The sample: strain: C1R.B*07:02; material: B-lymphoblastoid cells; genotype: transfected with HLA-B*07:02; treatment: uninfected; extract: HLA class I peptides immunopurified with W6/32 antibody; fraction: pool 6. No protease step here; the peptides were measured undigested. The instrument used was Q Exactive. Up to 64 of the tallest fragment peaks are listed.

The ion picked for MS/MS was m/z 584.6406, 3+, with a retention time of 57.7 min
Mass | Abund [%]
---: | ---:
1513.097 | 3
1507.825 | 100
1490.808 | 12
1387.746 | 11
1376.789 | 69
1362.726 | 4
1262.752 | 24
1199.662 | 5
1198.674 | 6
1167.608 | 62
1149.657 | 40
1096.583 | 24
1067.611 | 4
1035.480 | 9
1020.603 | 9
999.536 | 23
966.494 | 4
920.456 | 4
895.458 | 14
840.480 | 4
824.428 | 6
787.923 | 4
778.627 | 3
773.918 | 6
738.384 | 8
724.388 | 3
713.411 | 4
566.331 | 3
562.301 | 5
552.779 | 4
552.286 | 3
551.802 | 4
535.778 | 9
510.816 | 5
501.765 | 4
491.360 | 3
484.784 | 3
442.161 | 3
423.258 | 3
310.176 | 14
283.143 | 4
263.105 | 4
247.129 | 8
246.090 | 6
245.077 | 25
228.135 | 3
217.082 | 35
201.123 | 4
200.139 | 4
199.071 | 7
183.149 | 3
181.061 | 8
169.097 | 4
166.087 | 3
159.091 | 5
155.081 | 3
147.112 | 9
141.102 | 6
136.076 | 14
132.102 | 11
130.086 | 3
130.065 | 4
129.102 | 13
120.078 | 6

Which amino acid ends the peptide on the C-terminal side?
Lysine, symbol K.

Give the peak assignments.
147.112 (y(1) +K), 310.176 (y(2) +Y), 423.258 (y(3) +L), 1020.603 (y(8)), 510.816 (y(8)^2), 1149.657 (y(9) +E), 1262.752 (y(10) +I), 1376.789 (y(11) +N), 1507.825 (y(12) +M), 245.077 (b(2) +DE), 129.102 (y(1)-H2O), 130.086 (y(1)-NH3), 566.331 (y(9)-H2O^2), 1490.808 (y(12)-NH3), 217.082 (a(2)), 200.139 (int NI-CO), 228.135 (int NI), 246.090 (int MN), 136.076 (imm(Y))

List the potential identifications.
DEMNIEIIRNTLYK
Conf.: 0.99

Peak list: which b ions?
b2.

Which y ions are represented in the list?
y1, y2, y3, y8, y9, y10, y11 and y12.

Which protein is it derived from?
V-type proton ATPase subunit d 1 (ATP6V0D1, P61421), residues 174 to 187.